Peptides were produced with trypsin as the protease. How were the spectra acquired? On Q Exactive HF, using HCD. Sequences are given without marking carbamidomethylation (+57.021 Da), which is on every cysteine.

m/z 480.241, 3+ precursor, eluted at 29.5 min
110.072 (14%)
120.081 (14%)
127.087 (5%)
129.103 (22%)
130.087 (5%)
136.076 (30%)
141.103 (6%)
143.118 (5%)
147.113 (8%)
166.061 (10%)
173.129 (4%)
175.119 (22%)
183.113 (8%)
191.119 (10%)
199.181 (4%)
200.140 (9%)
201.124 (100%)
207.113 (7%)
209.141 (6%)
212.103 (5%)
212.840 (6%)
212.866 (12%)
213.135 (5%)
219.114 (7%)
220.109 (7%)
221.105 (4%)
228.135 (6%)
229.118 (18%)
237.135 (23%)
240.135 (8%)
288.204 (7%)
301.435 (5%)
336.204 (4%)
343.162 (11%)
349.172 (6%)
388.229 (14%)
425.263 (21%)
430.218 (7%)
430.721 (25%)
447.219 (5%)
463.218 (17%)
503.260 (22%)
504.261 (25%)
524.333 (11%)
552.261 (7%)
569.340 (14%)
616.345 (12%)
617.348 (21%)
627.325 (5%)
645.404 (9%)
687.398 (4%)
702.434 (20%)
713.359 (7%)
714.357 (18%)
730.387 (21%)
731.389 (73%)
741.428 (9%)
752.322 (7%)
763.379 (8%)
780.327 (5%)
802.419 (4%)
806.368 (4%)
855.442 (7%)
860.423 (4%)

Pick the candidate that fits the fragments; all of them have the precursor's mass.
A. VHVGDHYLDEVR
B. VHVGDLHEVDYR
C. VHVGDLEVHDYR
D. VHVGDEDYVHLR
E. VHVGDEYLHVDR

Candidate D: VHVGDEDYVHLR.

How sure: very strong
Annotation:
* 136.076 = imm Y
* 237.135 = b2
* 175.119 = y1
* 425.263 = y3
* 110.072 = imm H
* 524.333 = y4
* 288.204 = y2
* 552.261 = y9++
* 752.322 = b7
* 209.141 = a2
* 213.135 = y3++
* 447.219 = y11+++
* 802.419 = y6
* 687.398 = y5
* 336.204 = b3